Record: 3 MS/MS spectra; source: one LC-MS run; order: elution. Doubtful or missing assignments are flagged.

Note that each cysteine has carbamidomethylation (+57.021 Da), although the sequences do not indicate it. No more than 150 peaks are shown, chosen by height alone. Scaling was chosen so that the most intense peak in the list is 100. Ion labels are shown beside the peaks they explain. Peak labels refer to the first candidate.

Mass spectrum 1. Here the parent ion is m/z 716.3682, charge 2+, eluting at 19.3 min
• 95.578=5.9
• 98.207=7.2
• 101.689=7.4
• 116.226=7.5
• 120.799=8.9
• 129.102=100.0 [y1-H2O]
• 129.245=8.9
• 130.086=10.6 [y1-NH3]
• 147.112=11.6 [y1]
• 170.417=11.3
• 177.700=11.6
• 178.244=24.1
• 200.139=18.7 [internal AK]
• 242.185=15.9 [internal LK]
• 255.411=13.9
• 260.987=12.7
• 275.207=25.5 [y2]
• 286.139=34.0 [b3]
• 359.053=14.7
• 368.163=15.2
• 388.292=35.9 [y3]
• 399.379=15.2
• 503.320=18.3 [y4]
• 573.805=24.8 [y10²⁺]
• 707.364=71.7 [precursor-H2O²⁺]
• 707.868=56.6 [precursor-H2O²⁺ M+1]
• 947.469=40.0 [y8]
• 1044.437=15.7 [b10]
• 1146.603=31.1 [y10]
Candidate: EGVAKDEAEN[Deamidated]LKK, confident
PTMs: deamidation on N10
Bonds covered: 6 of 12
Species: Prevotella intermedia
Precursor neutral mass: 1430.722 Da
Stretches of unproven order: E1-V3, A4-K5, D6-E9

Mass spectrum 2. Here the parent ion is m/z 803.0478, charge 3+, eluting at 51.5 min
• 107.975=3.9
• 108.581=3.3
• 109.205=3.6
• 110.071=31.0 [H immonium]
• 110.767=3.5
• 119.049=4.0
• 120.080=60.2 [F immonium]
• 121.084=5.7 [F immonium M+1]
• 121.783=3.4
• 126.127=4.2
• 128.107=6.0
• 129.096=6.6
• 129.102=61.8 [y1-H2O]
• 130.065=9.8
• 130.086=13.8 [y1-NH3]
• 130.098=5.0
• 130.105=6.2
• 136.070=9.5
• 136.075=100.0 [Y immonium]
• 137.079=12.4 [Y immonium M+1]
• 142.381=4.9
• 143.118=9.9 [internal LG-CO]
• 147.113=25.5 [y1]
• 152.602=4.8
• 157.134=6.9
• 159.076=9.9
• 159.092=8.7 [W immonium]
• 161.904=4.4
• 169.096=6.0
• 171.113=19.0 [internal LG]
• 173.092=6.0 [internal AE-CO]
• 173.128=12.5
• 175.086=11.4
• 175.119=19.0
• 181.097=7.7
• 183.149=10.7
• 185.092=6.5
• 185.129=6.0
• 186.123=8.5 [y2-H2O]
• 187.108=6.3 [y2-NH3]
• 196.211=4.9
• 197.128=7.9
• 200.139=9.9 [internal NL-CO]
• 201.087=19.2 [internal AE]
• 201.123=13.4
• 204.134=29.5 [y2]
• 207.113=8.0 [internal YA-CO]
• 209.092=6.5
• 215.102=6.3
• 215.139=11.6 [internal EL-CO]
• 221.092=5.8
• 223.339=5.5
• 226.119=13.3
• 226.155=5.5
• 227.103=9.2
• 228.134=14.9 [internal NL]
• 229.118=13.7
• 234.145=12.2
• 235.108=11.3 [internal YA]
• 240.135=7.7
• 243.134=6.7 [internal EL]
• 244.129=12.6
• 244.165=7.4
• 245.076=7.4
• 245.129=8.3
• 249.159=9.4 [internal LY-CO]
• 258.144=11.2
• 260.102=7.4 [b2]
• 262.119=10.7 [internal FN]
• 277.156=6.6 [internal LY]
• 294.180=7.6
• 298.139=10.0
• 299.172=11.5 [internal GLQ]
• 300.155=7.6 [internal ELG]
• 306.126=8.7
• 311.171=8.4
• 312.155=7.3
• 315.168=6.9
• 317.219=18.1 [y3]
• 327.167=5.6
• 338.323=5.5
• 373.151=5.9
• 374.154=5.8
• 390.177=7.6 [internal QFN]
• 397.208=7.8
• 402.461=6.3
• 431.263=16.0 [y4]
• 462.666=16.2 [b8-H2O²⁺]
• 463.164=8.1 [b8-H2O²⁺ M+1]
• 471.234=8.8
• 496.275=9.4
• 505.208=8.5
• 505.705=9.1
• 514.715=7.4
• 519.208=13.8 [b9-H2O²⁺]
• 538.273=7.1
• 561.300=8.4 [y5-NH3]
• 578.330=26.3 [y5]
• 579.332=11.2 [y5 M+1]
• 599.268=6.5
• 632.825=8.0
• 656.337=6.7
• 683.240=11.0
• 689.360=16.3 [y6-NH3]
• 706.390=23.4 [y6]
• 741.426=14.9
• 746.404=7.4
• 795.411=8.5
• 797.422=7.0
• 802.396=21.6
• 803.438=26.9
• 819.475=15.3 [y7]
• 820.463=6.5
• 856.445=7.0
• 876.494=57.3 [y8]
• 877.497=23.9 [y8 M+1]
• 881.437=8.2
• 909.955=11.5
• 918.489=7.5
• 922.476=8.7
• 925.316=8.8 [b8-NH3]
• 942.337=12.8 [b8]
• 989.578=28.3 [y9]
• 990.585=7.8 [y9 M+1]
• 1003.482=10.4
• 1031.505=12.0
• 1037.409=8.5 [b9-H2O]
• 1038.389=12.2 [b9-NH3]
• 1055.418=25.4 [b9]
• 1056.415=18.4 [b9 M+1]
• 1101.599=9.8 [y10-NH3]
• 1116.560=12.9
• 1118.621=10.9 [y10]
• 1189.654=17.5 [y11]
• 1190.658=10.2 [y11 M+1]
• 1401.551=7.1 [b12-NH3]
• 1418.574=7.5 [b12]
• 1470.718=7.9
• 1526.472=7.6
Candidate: GW[Oxidation]DSHDNNLYAELGLQFNLGK, leaning
Precursor neutral mass: 2406.122 Da

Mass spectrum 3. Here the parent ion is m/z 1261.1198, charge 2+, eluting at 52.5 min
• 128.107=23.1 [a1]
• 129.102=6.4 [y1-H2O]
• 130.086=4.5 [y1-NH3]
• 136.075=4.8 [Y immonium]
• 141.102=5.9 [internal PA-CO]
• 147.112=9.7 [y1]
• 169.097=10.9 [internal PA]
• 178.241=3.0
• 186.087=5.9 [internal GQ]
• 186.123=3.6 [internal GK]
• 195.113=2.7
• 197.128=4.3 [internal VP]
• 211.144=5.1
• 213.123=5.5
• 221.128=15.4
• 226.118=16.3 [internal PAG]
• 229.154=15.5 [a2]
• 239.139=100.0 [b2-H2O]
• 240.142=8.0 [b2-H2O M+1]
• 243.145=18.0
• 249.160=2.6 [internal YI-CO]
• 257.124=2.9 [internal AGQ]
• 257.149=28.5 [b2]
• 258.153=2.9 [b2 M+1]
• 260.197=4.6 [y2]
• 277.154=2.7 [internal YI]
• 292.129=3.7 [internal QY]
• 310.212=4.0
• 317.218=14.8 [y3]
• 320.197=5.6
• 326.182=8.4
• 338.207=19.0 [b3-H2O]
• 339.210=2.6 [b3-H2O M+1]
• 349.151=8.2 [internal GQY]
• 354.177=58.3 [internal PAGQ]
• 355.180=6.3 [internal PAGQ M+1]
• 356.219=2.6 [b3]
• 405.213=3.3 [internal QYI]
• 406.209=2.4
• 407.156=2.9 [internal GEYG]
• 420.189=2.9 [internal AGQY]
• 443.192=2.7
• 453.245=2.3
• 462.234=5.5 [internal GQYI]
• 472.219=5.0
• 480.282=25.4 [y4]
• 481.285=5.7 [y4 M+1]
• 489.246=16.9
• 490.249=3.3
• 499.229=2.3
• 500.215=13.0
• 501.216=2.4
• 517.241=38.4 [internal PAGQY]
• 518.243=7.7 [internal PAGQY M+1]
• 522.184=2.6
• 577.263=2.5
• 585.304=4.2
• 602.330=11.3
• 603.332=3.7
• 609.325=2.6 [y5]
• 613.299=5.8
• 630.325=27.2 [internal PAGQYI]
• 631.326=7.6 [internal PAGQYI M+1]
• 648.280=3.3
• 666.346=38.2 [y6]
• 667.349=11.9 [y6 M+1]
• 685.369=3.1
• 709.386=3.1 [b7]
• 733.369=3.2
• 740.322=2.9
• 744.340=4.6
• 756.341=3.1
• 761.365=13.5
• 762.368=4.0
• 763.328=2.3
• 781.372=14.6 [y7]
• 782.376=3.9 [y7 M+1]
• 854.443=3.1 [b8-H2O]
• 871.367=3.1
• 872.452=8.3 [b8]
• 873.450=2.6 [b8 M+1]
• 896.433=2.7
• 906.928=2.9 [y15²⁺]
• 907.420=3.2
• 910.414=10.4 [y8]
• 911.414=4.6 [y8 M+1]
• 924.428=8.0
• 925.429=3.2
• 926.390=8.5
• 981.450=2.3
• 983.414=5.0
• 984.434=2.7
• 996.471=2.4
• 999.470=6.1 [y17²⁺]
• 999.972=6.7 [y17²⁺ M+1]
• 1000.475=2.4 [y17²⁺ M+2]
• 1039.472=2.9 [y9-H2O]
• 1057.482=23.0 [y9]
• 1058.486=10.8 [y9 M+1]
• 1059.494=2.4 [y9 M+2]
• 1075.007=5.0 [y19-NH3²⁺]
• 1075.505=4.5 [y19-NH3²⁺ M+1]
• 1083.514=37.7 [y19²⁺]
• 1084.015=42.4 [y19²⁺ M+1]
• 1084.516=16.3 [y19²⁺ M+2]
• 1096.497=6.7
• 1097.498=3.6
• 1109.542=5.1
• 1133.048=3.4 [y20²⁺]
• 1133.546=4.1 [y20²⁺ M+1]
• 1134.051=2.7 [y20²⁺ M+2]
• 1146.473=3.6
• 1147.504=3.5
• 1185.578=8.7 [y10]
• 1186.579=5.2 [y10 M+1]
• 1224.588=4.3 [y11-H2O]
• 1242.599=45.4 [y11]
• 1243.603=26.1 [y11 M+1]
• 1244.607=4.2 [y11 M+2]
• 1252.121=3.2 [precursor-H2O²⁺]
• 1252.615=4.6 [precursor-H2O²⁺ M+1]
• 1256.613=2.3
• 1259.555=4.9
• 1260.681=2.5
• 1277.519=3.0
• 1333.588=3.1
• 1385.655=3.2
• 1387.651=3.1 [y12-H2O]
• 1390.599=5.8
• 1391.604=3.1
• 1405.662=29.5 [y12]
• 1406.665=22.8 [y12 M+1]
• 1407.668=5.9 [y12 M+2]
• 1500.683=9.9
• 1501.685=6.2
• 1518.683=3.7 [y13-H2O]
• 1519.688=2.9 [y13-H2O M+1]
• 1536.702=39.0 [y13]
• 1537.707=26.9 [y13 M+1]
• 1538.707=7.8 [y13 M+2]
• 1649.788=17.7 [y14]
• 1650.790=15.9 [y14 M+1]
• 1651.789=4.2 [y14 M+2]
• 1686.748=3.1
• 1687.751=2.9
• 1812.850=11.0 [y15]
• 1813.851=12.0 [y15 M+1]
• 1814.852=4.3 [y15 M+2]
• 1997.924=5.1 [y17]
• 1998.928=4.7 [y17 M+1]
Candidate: [Acetyl]-ITVPAGQYIMYGKFEDGEYGIK, leaning
Precursor neutral mass: 2520.225 Da

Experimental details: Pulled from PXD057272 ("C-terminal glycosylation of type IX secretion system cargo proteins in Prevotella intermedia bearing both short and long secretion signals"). Sampled organism(s): Prevotella intermedia ATCC 25611 = DSM 20706. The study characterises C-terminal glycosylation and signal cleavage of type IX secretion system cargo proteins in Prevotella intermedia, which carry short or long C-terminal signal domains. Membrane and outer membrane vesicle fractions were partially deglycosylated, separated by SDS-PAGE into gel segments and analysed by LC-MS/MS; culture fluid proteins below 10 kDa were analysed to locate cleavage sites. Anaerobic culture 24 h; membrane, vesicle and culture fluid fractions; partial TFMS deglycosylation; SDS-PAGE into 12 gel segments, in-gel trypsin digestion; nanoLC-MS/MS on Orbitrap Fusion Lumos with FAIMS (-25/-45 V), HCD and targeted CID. The enzyme used for digestion was trypsin. The mass spectrometer was Orbitrap Fusion Lumos.